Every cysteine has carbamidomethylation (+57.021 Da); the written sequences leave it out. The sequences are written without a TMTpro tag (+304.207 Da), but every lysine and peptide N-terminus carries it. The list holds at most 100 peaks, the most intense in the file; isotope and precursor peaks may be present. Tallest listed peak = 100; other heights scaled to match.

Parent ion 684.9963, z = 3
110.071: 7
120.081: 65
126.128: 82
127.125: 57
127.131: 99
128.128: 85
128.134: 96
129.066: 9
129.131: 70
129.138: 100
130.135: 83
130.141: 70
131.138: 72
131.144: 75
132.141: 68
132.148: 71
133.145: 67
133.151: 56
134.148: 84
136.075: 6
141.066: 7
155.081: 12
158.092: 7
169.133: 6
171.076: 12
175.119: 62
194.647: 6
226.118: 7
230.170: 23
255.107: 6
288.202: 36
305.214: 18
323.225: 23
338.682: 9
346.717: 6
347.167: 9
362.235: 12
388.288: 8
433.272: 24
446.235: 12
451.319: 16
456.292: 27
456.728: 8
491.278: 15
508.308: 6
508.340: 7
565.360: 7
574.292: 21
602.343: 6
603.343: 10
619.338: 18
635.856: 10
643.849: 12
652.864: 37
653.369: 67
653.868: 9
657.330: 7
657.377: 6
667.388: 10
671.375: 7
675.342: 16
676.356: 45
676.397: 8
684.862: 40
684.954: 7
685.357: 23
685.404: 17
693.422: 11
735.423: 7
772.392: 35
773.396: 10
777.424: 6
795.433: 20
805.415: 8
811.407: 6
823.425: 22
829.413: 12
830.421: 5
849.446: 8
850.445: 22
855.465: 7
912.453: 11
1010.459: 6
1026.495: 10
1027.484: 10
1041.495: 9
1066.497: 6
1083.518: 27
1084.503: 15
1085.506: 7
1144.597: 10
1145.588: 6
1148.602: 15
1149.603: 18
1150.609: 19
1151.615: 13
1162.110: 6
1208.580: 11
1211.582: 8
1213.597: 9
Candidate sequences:
- GEQGFM(ox)GNT(-h2o)GPTGAVGDR | 0.90
Modifications: oxidation on M6 and dehydration on T9
Elemental formula: C79[13C]7H134N24[15N]2O30S
Calculated monoisotopic mass: 2051.9655 Da
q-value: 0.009
Source protein: Collagen alpha-2(IV) chain (COL4A2, P08572)
Location: 1350-1367
Precursor neutral mass: 2051.967 Da
Peaks accounted for: 129.138 [reporter ion] | 127.131 [reporter ion] | 128.134 [reporter ion] | 128.128 [reporter ion] | 134.148 [reporter ion] | 130.135 [reporter ion] | 126.128 [reporter ion] | 131.144 [reporter ion] | 131.138 [reporter ion] | 132.148 [reporter ion] | 130.141 [reporter ion] | 129.131 [reporter ion] | 132.141 [reporter ion] | 133.145 [reporter ion] | 120.081 [imm F] | 175.119 [y1] | 127.125 [reporter ion] | 133.151 [reporter ion] | 676.356 [b4] | 772.392 [y8] | 1083.518 [y12] | 823.425 [b5] | 574.292 [y6] | 795.433 [a5] | 619.338 [b3] | 305.214 [tag ion] | 675.342 [y7] | 491.278 [b2] | 362.235 [b1] | 446.235 [y4] | 829.413 [y9] | 912.453 [y10] | 773.396 [y8 13C] | 1027.484 [b7] | 1026.495 [y11] | 347.167 [y3] | 805.415 [b5-H2O] | 456.728 [y10²⁺] | 158.092 [y1-NH3] | 657.330 [y7-H2O] | 811.407 [y9-H2O] | 255.107 [internal GNT(-h2o)] | 1010.459 [b7-NH3] | 1066.497 [y12-NH3] | 830.421 [y9 13C]

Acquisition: The sample was sourced from Homo sapiens. Enzyme used for proteolysis: trypsin. Setup: Orbitrap Exploris 480, HCD.